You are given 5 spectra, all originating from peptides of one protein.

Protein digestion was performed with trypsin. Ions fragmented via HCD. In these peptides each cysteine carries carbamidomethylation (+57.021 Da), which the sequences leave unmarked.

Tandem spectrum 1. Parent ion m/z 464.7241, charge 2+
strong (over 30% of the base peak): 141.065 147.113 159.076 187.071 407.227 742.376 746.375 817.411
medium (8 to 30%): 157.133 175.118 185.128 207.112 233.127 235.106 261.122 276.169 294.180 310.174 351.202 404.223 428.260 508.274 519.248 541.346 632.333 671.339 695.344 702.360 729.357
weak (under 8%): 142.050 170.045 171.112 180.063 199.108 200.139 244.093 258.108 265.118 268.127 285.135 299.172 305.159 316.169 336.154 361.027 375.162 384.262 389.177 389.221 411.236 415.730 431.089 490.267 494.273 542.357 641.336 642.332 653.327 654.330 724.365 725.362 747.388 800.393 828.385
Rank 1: GEAYTPYK [0.99]
Explained peaks: [(147.11, "y1"), (159.08, "a2"), (171.11, "int TP-CO"), (187.07, "b2"), (199.11, "int TP"), (207.11, "int AY-CO"), (233.13, "int PY-CO"), (235.11, "int AY"), (258.11, "b3"), (261.12, "int PY"), (265.12, "int YT"), (310.17, "y2"), (336.15, "int AYT"), (407.23, "y3"), (490.27, "y4-H2O"), (508.27, "y4"), (653.33, "y5-H2O"), (671.34, "y5"), (724.37, "y6-H2O"), (742.38, "y6")]

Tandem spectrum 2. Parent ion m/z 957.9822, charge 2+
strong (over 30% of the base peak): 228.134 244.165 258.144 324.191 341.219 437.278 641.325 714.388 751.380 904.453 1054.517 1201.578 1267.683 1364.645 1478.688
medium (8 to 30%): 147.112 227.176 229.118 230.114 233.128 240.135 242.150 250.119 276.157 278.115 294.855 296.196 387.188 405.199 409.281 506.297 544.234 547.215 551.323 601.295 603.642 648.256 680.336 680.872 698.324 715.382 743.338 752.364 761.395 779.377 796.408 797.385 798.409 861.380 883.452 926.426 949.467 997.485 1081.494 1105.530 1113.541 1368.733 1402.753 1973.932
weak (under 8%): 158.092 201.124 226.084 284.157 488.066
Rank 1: [Gln->pyro-Glu]-QVLLNYFGNLEHVEEK [0.99]
Explained peaks: [(147.11, "y1"), (201.12, "int VE-CO"), (227.18, "int LL"), (228.13, "int LN"), (229.12, "int VE"), (250.12, "int NY-CO"), (258.14, "y2-H2O"), (276.16, "y2"), (278.12, "int NY"), (296.20, "a3"), (324.19, "b3"), (341.22, "int LLN"), (387.19, "y3-H2O"), (405.20, "y3"), (409.28, "a4"), (437.28, "b4"), (551.32, "b5"), (601.30, "y10^2"), (641.33, "y5"), (714.39, "b6"), (752.36, "y6-H2O"), (883.45, "y7"), (949.47, "precursor-NH3^2"), (997.49, "y8"), (1054.52, "y9"), (1201.58, "y10"), (1364.65, "y11"), (1478.69, "y12")]

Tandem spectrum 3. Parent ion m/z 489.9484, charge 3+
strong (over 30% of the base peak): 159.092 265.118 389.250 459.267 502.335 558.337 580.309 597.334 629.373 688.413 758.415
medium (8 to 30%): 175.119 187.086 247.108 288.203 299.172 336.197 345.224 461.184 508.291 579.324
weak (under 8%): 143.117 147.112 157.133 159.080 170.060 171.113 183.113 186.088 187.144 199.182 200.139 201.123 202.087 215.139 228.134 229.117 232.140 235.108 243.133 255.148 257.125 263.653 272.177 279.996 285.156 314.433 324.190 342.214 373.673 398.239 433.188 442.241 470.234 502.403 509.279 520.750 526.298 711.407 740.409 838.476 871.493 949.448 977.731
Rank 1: QVLGQAIEAVNLGR [0.99]
Explained peaks: [(175.12, "y1"), (200.14, "a2"), (228.13, "b2"), (232.14, "y2"), (257.13, "int GQA"), (285.16, "int AVN"), (299.17, "int LGQ"), (324.19, "b3-NH3"), (345.22, "y3"), (398.24, "b4"), (442.24, "y4-NH3"), (459.27, "y4"), (508.29, "b5-H2O"), (526.30, "b5"), (558.34, "y5"), (579.32, "b6-H2O"), (580.31, "b6-NH3"), (597.33, "b6"), (629.37, "y6"), (740.41, "y7-H2O"), (758.42, "y7"), (871.49, "y8")]

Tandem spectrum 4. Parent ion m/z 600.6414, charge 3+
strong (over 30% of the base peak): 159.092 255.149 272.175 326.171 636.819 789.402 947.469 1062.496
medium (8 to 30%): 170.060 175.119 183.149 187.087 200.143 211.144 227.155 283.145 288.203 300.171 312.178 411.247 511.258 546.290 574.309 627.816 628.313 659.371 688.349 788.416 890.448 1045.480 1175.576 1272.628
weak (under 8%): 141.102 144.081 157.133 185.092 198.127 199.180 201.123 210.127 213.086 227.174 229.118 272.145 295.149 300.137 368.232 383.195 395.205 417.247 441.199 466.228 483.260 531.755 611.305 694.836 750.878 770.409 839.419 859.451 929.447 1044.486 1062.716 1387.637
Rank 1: WILDPLDGTTNYVHR [0.99]
Explained peaks: [(159.09, "imm(W)"), (175.12, "y1"), (183.15, "int PL-CO"), (185.09, "int DP-CO"), (199.18, "int IL-CO"), (201.12, "int LD-CO"), (211.14, "int PL"), (213.09, "int DP"), (227.17, "int IL"), (229.12, "int LD"), (272.18, "a2"), (295.15, "y2-NH3"), (300.17, "b2"), (312.18, "y2"), (326.17, "int LDP"), (383.20, "int PLDG"), (395.21, "y6^2"), (411.25, "y3"), (441.20, "int DPLD"), (531.76, "y9^2"), (574.31, "y4"), (627.82, "y11-H2O^2"), (628.31, "y11-H2O^2 13C"), (636.82, "y11^2"), (688.35, "y5"), (750.88, "y13^2"), (789.40, "y6"), (890.45, "y7"), (947.47, "y8"), (1044.49, "y9-H2O"), (1062.50, "y9"), (1175.58, "y10"), (1272.63, "y11")]

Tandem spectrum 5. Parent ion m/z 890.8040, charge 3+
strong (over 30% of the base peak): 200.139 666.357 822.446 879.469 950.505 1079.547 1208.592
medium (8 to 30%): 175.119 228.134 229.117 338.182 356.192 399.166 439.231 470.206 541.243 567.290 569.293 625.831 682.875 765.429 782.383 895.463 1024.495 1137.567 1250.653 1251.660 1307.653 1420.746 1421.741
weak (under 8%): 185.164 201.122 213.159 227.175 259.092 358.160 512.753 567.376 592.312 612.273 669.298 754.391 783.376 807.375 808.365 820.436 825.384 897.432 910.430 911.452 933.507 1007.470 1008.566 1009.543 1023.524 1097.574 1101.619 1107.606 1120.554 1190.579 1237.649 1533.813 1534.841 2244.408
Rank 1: NIQPWDAAAGILLVEEAGGVVQTYR [0.99]
Explained peaks: [(175.12, "y1"), (185.16, "int LV-CO"), (200.14, "a2"), (201.12, "int VE-CO"), (213.16, "int LV"), (227.18, "int IL"), (228.13, "b2"), (229.12, "int VE"), (259.09, "int EE"), (338.18, "y2"), (356.19, "b3"), (358.16, "int VEE"), (399.17, "int PWD"), (439.23, "y3"), (470.21, "int PWDA"), (541.24, "int PWDAA"), (567.29, "y4"), (612.27, "int PWDAAA"), (666.36, "y5"), (765.43, "y6"), (807.38, "b7-H2O"), (808.37, "b7-NH3"), (822.45, "y7"), (825.38, "b7"), (879.47, "y8"), (950.51, "y9"), (1079.55, "y10"), (1137.57, "b11"), (1190.58, "y11-H2O"), (1208.59, "y11"), (1250.65, "b12"), (1251.66, "b12 13C"), (1307.65, "y12"), (1420.75, "y13"), (1421.74, "y13 13C"), (1533.81, "y14")]

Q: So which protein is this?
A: Inositol-1-monophosphatase (B9G79_02775, A0A1Z3N521, Bdellovibrio bacteriovorus).

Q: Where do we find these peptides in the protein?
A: QVLGQAIEAVNLGR (12-25), QVLLNYFGNLEHVEEK (26-41), WILDPLDGTTNYVHR (98-112), NIQPWDAAAGILLVEEAGGVVQTYR (224-248), GEAYTPYK (249-256).

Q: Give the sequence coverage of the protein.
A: Of the 283 residues in the protein, the peptides cover 78, or 28%.